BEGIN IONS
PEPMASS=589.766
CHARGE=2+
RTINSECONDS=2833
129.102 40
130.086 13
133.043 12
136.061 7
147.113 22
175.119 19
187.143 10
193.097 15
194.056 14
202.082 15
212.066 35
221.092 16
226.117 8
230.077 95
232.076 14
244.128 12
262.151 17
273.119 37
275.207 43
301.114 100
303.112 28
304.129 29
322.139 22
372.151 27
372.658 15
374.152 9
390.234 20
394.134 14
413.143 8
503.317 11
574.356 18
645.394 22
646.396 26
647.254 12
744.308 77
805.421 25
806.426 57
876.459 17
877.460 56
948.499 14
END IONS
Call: GYTLPPHC(+47.98)SR
Confidence: strong
Modifications: trioxidation on C8
Formula: C49H75N15O17S
Calculated mass: 1177.5186 Da
Bonds covered: 7 of 9
From protein: Creatine kinase M-type (Ckm, P07310)
Residues: 139-148
Protein's organism: Mus musculus
Precursor neutral mass: 1177.517 Da
Residues the ladder does not order: G1-Y2, P6-H7
Fragment ions: y1 = 175.12 | a2 = 193.10 | b2 = 221.09 | y2 = 262.15 | b3-H2O = 304.13 | b3 = 322.14 | y6++ = 372.66 | y3 = 413.14 | y5 = 647.25 | y6 = 744.31

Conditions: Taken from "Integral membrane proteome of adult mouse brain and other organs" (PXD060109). Source species: Mus musculus. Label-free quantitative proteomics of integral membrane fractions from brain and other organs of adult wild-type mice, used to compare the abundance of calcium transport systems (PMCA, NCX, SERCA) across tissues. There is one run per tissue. Conditions of this sample: genotype: wild type; material: skeletal muscle; extract: integral membrane fraction (carbonate-extracted); time: adult. The protease used was trypsin.